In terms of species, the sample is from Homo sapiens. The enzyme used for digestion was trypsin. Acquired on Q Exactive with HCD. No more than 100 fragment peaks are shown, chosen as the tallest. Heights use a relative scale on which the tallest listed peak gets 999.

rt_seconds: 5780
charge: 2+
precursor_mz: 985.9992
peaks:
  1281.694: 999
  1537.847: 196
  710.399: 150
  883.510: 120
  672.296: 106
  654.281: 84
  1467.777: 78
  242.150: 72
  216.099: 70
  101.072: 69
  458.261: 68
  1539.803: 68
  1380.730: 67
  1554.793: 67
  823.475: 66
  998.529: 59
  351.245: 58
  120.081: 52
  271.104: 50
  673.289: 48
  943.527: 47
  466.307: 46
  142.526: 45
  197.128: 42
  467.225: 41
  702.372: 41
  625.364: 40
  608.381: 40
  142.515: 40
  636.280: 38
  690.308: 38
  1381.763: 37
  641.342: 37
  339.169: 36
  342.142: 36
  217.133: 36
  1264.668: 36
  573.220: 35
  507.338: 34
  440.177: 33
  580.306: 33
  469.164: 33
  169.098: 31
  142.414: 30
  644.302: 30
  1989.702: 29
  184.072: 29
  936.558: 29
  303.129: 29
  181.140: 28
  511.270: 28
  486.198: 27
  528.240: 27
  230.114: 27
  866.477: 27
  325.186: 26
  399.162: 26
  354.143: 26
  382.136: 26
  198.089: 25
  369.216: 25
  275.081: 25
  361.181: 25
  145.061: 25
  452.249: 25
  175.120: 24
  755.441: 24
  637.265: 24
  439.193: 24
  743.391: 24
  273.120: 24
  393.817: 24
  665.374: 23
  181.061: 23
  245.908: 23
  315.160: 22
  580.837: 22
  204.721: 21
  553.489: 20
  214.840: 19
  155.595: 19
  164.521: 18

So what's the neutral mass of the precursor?
With 1.00728 as the proton mass, (m/z − 1.00728) × 2 = 1969.984 Da.

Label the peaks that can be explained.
{"y1": 181.140, "y3": 351.245, "y5": 507.338, "y6": 608.381, "y7": 755.441, "y8": 883.510, "y9": 998.529, "y12": 1281.694, "y12^2": 641.342, "y13": 1380.730, "y14": 1467.777, "y15": 1554.793, "b2": 145.061, "b8": 690.308, "y8-NH3": 866.477, "y12-NH3": 1264.668, "b3-H2O": 184.072, "b4-H2O": 271.104, "b5-H2O": 399.162, "b6-H2O": 486.198, "b7-H2O": 573.220, "b8-H2O": 672.296, "b8-NH3": 673.289, "internal VP": 197.128, "internal SQ-H2O": 198.089, "internal SQ": 216.099, "internal GSQ": 273.120, "internal SQS": 303.129, "Imm-Q": 101.072, "Imm-F": 120.081}

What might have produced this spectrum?
GSGSQSSVPSVDQFTGVGIR(+6.02)
Probability: 0.99
Competing matches: -

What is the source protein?
Structural maintenance of chromosomes protein 3 (SMC3, Q9UQE7), residues 1080 to 1099.

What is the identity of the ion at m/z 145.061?
The peak at m/z 145.061 is the ion b2, which here means the first 2 residues (GS), charge 1+.